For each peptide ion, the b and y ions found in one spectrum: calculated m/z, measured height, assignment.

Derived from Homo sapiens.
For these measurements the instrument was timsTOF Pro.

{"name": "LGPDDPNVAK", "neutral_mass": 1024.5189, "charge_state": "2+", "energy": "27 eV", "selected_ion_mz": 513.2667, "peakList": {"498.219": [7, "b5"],"528.314": [100, "y5"],"595.272": [41, "b6"],"643.341": [23, "y6"],"709.315": [17, "b7"],"758.368": [54, "y7"],"855.421": [36, "y8"],"912.442": [35, "y9"]}}

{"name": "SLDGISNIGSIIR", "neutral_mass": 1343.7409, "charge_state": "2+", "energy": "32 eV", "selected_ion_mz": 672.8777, "peakList": {"201.123": [100, "b2"],"288.203": [23, "y2"],"316.150": [50, "b3"],"373.172": [43, "b4"],"401.287": [41, "y3"],"486.256": [42, "b5"],"488.319": [53, "y4"],"545.341": [13, "y5"],"573.288": [24, "b6"],"772.468": [70, "y7"],"800.415": [26, "b8"],"859.500": [30, "y8"],"1144.632": [43, "y11"]}}

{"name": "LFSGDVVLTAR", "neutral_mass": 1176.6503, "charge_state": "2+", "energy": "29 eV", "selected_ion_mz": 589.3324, "peakList": {"261.160": [25, "b2"],"347.204": [40, "y3"],"460.288": [33, "y4"],"520.240": [48, "b5"],"559.356": [41, "y5"],"658.425": [25, "y6"],"718.377": [50, "b7"],"773.452": [51, "y7"],"830.473": [59, "y8"],"831.461": [45, "b8"],"917.505": [100, "y9"],"1064.573": [9, "y10"]}}

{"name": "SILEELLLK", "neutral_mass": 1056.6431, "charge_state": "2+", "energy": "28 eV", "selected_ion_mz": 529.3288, "peakList": {"373.281": [53, "y3"],"443.250": [37, "b4"],"486.365": [66, "y4"],"615.408": [59, "y5"],"744.450": [25, "y6"],"857.534": [100, "y7"]}}

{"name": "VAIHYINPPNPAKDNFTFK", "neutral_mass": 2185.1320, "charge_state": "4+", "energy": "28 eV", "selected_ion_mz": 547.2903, "peakList": {"386.187": [72, "y6++"],"421.256": [30, "b4"],"450.235": [88, "y7++"],"485.753": [40, "y8++"],"534.280": [67, "y9++"],"542.297": [60, "y4"],"584.319": [66, "b5"],"639.828": [31, "y11++"],"656.340": [72, "y5"],"688.354": [70, "y12++"],"745.375": [100, "y13++"],"771.367": [77, "y6"],"811.446": [35, "b7"],"899.462": [27, "y7"],"970.499": [11, "y8"],"1067.552": [43, "y9"],"1278.648": [24, "y11"]}}

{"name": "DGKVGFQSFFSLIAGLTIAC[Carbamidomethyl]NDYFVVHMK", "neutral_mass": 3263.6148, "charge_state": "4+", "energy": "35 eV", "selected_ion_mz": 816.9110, "peakList": {"278.153": [24, "y2"],"301.151": [51, "b3"],"366.687": [50, "b7++"],"415.212": [45, "y3"],"457.241": [61, "b5"],"514.281": [60, "y4"],"604.309": [26, "b6"],"613.349": [34, "y5"],"656.794": [14, "y10++"],"692.313": [62, "y11++"],"748.855": [10, "y12++"],"760.417": [33, "y6"],"799.379": [56, "y13++"],"819.400": [80, "b8"],"834.443": [62, "b16++"],"884.431": [100, "y15++"],"919.950": [56, "y16++"],"966.468": [41, "b9"],"976.492": [10, "y17++"],"977.028": [52, "b19++"],"1038.508": [51, "y8"],"1076.550": [24, "y19++"],"1152.551": [31, "y9"],"1200.568": [38, "b11"],"1223.619": [57, "y21++"],"1312.581": [22, "y10"],"1313.652": [61, "b12"],"1383.618": [10, "y11"],"1496.703": [10, "y12"]}}

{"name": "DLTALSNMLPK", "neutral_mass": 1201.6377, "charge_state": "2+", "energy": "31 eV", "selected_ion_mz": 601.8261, "peakList": {"229.118": [30, "b2"],"244.166": [26, "y2"],"330.166": [46, "b3"],"357.250": [49, "y3"],"401.203": [20, "b4"],"488.290": [26, "y4"],"514.287": [19, "b5"],"601.319": [6, "b6"],"602.333": [71, "y5"],"689.365": [100, "y6"],"715.362": [21, "b7"],"802.449": [79, "y7"],"846.403": [8, "b8"],"873.486": [36, "y8"],"959.487": [41, "b9"],"974.534": [74, "y9"]}}

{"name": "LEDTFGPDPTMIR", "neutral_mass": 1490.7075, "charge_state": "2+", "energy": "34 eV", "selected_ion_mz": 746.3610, "peakList": {"243.134": [34, "b2"],"358.161": [52, "b3"],"419.243": [23, "y3"],"459.209": [55, "b4"],"520.291": [24, "y4"],"606.277": [17, "b5"],"617.344": [44, "y5"],"663.298": [30, "b6"],"732.371": [17, "y6"],"760.351": [11, "b7"],"829.424": [99, "y7"],"875.378": [11, "b8"],"886.445": [100, "y8"],"1033.514": [46, "y9"],"1073.479": [13, "b10"],"1134.561": [23, "y10"],"1249.588": [41, "y11"],"1317.603": [15, "b12"],"1378.631": [20, "y12"]}}

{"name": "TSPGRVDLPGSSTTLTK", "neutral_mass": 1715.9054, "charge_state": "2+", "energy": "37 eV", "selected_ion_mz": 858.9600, "peakList": {"462.292": [72, "y4"],"499.262": [31, "b5"],"650.372": [87, "y6"],"713.358": [48, "b7"],"737.404": [48, "y7"],"826.442": [100, "b8"],"891.478": [13, "y9"],"1004.562": [15, "y10"],"1469.759": [67, "b15"],"1570.807": [15, "b16"]}}